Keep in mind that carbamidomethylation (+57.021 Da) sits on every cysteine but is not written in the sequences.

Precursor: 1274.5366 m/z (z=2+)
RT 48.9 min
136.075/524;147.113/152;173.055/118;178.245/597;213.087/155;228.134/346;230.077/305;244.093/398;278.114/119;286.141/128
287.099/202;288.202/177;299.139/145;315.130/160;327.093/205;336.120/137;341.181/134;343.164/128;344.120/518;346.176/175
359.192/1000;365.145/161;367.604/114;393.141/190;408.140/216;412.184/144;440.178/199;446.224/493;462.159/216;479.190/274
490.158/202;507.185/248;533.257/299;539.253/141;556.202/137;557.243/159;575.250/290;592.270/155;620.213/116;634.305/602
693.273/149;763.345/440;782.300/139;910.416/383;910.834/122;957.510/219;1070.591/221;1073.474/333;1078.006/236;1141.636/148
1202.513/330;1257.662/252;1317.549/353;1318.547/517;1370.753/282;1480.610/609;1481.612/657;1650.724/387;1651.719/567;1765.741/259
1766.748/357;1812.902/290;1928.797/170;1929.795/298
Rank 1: INDGGYYDGLYDEYFETSSPDK [99%]
Calculated mass: 2547.0602 Da
Precursor error: -0.6 ppm
Backbone bonds with an ion: 16 of 21
Neutral mass: 2547.059 Da
Order not shown by the fragments: I1-N2, G4-Y6, G9-L10, P20-D21
Identified fragments: 136.08 is imm(Y) | 147.11 is y1+ | 228.13 is b2+ | 230.08 is DGG internal | 278.11 is GGY internal | 286.14 is DGL internal | 287.10 is NDG internal | 336.12 is YDG internal | 341.18 is y3-H2O+ | 343.16 is b3+ | 344.12 is NDGG internal | 359.19 is y3+ | 393.14 is DGGY internal | 408.14 is YDE internal | 440.18 is b5-NH3+ | 446.22 is y4+ | 533.26 is y5+ | 634.31 is y6+ | 763.35 is y7+ | 910.42 is y8+ | 1073.47 is y9+ | 1202.51 is y10+ | 1317.55 is y11+ | 1318.55 is y11+ 13C | 1480.61 is y12+ | 1481.61 is y12+ 13C | 1650.72 is y14+ | 1651.72 is y14+ 13C | 1765.74 is y15+ | 1766.75 is y15+ 13C | 1928.80 is y16+ | 1929.80 is y16+ 13C

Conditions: Derived from Prevotella intermedia ATCC 25611 = DSM 20706. Conditions of this sample: strain: ATCC 25611. Protease: trypsin. The data come from Orbitrap Fusion Lumos.